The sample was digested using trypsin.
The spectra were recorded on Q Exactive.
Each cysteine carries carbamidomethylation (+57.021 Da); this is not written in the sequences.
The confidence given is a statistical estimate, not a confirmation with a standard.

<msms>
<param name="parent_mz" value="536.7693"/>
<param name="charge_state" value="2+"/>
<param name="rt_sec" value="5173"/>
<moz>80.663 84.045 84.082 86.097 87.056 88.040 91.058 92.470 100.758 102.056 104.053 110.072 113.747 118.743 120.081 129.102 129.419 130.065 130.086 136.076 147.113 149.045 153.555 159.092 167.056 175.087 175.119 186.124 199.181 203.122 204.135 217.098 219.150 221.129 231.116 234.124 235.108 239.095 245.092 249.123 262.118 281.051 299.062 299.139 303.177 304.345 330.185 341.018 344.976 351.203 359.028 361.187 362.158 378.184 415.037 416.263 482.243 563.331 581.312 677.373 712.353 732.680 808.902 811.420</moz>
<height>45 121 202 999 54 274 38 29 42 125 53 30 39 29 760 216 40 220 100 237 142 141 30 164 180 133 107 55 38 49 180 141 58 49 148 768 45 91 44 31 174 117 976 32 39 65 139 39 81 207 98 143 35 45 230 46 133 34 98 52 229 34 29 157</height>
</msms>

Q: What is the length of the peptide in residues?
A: The peptide has 9 residues.

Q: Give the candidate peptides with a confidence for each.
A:
1. NFVMVMFGK [high, 99%]

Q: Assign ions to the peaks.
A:
ion	m/z
a_2	234.124
Imm-F	120.081
y_6	712.353
y_1-H2O	129.102
y_3	351.203
Imm-K-NH3	84.082
y_2	204.135
b_2	262.118
y_7	811.420
b_3	361.187
y_1	147.113
int(VMV)	330.185
y_4	482.243
y_1-NH3	130.086
y_5	581.312
y_2-H2O	186.124
a_1	87.056
Imm-M	104.053
int(FVM)	378.184
b_2-NH3	245.092
int(MVM)	362.158

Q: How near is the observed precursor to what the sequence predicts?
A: Error -0.5 ppm vs. calculated m/z 536.7695.

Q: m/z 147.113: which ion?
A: Peak m/z 147.113 -> y_1: the last residue (K), charge 1+.

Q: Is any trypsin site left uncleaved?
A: Zero missed sites.